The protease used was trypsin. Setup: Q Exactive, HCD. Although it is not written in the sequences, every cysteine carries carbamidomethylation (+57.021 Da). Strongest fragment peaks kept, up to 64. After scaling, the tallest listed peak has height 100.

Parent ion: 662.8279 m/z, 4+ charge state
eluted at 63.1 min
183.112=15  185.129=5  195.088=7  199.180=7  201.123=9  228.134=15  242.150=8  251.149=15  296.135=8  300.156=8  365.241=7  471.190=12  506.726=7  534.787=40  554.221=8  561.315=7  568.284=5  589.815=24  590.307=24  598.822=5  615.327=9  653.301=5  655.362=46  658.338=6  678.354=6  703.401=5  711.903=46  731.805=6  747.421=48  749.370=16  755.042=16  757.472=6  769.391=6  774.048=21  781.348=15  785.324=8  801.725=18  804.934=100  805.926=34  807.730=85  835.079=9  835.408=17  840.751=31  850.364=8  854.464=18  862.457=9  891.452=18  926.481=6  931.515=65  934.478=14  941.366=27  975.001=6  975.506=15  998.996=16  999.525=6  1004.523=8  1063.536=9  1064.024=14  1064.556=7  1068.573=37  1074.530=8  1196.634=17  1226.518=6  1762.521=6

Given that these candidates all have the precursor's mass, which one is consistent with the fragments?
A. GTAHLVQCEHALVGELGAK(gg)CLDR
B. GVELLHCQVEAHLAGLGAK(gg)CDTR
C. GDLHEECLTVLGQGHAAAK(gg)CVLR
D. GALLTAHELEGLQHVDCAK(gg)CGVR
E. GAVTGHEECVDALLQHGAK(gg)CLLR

E.

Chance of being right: 0.99
Peak labels: 561.315 y4, 931.515 y7, 1068.573 y8, 534.787 y8++, 1196.634 y9, 598.822 y9++, 655.362 y10++, 711.903 y11++, 747.421 y12++, 804.934 y13++, 854.464 y14++, 934.478 y15++, 998.996 y16++, 1063.536 y17++, 755.042 y18+++, 774.048 y19+++, 807.730 y20+++, 840.751 y21+++, 228.134 b3, 781.348 b8, 941.366 b9, 471.190 b9++, 1226.518 b12, 590.307 y9-NH3++, 703.401 y11-NH3++, 658.338 parent-H2O++++, 183.112 internal-VT-H2O, 185.129 internal-AL, 195.088 internal-GH, 201.123 internal-VT, 242.150 internal-LQ, 296.135 internal-TGH, 300.156 internal-DAL